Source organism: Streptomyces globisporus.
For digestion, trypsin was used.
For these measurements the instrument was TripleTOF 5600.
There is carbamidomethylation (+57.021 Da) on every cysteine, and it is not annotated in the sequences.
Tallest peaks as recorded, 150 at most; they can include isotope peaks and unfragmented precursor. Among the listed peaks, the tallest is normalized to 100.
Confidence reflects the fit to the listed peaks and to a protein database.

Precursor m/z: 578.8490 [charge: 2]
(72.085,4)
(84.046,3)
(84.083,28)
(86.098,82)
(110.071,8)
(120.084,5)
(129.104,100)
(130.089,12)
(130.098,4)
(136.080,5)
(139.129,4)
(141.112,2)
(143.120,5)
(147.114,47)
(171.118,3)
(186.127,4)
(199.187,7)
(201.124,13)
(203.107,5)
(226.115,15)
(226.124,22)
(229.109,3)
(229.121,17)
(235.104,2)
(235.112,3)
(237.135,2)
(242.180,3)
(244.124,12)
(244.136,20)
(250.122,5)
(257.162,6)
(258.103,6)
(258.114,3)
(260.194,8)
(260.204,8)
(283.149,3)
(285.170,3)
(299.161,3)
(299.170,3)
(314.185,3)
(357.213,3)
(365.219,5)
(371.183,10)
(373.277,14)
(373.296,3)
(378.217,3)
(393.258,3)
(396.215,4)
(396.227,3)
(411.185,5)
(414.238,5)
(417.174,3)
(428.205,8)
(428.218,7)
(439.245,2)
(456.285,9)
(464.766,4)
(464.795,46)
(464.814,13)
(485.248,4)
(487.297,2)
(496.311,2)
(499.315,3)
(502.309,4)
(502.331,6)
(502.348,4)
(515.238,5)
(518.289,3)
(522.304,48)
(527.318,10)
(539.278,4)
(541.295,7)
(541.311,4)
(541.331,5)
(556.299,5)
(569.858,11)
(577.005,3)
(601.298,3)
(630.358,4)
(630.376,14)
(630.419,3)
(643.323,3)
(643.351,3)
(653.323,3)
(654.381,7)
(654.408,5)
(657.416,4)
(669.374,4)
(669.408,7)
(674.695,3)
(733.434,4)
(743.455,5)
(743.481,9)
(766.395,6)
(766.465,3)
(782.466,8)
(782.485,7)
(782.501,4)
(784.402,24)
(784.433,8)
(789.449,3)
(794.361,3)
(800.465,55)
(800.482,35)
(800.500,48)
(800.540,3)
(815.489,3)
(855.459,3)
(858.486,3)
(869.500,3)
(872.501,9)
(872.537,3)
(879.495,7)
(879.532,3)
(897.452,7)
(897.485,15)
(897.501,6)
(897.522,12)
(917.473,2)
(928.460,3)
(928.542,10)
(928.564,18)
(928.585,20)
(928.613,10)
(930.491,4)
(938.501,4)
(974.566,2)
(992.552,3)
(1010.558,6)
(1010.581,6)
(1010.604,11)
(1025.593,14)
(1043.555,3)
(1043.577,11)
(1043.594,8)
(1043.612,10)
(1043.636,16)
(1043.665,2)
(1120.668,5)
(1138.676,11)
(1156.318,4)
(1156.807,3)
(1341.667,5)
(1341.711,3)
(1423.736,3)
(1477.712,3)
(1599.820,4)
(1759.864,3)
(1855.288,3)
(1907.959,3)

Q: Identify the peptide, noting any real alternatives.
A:
  IDKGLQELIK: almost certain, 99%

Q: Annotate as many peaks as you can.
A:
Imm-L/I 86.098
y1 147.114
a2 201.124
b2 229.121
y2 260.194
internal-GLQ 299.170
b3 357.213
y3 373.277
b4-H2O 396.227
b4 414.238
y8-NH3++ 456.285
y8++ 464.795
y4 502.331
y9++ 522.304
b5 527.318
y5 630.376
y6 743.455
b7-H2O 766.395
y7-H2O 782.485
b7 784.433
y7 800.482
b8-H2O 879.495
b8 897.501
y8 928.585
b9 1010.581
y9-H2O 1025.593
y9 1043.612

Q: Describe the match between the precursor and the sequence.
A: Calc. m/z 578.8504, error -2.5 ppm.

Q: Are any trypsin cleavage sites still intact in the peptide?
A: 1 in total, after K3.

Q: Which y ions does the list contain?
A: y1, y2, y3, y4, y5, y6, y7, y8 and y9.

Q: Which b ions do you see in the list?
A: b2, b3, b4, b5, b7, b8 and b9.